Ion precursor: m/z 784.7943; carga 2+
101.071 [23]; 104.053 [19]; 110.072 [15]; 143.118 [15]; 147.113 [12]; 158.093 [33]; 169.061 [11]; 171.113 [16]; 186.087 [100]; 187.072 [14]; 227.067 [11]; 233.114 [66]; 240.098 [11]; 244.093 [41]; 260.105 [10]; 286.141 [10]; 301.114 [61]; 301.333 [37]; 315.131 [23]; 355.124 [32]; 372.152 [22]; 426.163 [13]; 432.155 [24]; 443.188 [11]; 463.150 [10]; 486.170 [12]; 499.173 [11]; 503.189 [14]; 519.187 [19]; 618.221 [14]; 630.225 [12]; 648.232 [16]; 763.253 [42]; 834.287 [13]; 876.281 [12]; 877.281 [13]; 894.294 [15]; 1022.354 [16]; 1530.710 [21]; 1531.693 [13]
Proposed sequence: NADMSEDMQQDAVD
Conf.: firm, 99%
Other possibilities: none
Modified residues: none
Monoisotopic mass: 1567.5767 Da
Cleavages seen: 9 of 13
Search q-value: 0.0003
From protein: Dynein light chain 2, cytoplasmic (Dynll2, Q9D0M5)
Location: 10-23
Order taken from the database: N1-A2, Q10-A12, V13-D14
Peak annotations: Q immonium = 101.07, M immonium = 104.05, int AV-28 = 143.12, a2 = 158.09, b2-17 = 169.06, int AV = 171.11, b2 = 186.09, int AD = 187.07, y2 = 233.11, int QD = 244.09, int MQ = 260.11, y3-18 = 286.14, b3 = 301.11, int QDA = 315.13, int QQD = 372.15, b4 = 432.16, int QQDA = 443.19, int DMSE = 463.15, int DMQQ = 503.19, b5 = 519.19, b6-18 = 630.23, b6 = 648.23, b7 = 763.25, b8-18 = 876.28, b8-18 13C = 877.28, b8 = 894.29, b9 = 1022.35

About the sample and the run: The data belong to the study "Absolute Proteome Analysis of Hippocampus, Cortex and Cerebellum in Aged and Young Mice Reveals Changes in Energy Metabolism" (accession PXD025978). Taxonomy: Mus musculus. Recorded for this sample: strain: C57BL/10J; extract: SDS lysate, MED FASP LysC and trypsin digest. Cleaved with trypsin. Acquisition details: instrument Q Exactive HF, fragmentation HCD.